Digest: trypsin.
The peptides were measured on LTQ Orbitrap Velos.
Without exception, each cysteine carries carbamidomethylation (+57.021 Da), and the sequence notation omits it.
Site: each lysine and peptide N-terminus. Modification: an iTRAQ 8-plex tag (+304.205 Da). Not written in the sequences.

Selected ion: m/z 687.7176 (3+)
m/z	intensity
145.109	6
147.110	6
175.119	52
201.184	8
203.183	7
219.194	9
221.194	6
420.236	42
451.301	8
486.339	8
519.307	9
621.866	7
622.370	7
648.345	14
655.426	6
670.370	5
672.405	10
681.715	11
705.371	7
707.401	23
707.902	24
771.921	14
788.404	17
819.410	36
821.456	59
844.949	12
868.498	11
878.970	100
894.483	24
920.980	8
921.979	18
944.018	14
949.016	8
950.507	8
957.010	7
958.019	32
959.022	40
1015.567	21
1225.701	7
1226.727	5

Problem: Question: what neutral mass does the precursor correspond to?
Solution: Multiplying (m/z − 1.00728) by 3 gives a neutral mass of 2060.131 Da.

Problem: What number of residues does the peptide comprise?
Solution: 16 residues.

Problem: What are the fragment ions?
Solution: {"175.119": "y1", "420.236": "b1", "486.339": "y4", "519.307": "b2", "621.866": "y11^2", "622.370": "y11^2 iso1", "648.345": "b3", "670.370": "y12-NH3^2", "672.405": "y6", "681.715": "precursor-H2O^3", "705.371": "b4", "707.401": "y13^2", "707.902": "y13^2 iso1", "771.921": "y14^2", "788.404": "b12^2", "819.410": "b5", "821.456": "y15^2", "844.949": "b13^2", "868.498": "y8-NH3", "894.483": "b14^2", "944.018": "b15^2", "1015.567": "y9-NH3", "1225.701": "y11-NH3"}

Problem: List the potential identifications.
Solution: DVEGNPIFGRGEIVVR
P(correct): 0.99